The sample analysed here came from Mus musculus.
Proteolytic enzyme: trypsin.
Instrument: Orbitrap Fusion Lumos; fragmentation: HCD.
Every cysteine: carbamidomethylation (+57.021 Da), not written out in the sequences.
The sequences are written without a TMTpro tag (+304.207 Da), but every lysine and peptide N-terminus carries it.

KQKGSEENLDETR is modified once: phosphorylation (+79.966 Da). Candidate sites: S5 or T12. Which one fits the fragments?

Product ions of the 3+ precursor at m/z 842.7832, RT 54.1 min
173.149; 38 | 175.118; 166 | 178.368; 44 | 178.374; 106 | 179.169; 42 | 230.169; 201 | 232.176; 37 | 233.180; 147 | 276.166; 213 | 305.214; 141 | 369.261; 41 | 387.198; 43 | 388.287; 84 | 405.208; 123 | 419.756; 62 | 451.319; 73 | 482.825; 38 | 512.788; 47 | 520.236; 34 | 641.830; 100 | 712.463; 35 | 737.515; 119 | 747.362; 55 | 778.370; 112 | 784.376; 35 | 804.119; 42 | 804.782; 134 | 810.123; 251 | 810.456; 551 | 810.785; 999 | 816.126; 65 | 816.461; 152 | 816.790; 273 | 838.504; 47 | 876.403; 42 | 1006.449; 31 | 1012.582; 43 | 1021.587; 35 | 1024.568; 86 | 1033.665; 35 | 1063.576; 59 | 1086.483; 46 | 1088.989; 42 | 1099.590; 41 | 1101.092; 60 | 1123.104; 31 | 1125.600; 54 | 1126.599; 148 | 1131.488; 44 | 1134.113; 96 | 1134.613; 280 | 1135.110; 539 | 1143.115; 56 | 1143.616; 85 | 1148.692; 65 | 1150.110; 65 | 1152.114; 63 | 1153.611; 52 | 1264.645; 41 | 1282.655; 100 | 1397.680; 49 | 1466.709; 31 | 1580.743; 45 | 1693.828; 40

What is seen for y2 at 276.166, y3 at 405.208 and y6 at 747.362 fits S5 and does not fit T12. The residue carrying it is S5: KQKGS(ph)EENLDETR.

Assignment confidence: very high, 99%
Assignments: y1 at 175.12; y2 at 276.17; tag ion at 305.21; b1^2+ at 369.26; y3-H2O at 387.20; y3 at 405.21; y4 at 520.24; b5-H3PO4^2+ at 712.46; b1 at 737.52; y6 at 747.36; p-H3PO4^3+ at 810.12; p-H3PO4^3+ 13C at 810.46; p-H3PO4^3+ 13C2 at 810.79; y7 at 876.40; b10-H3PO4^2+ at 1012.58; y10-H3PO4 at 1131.49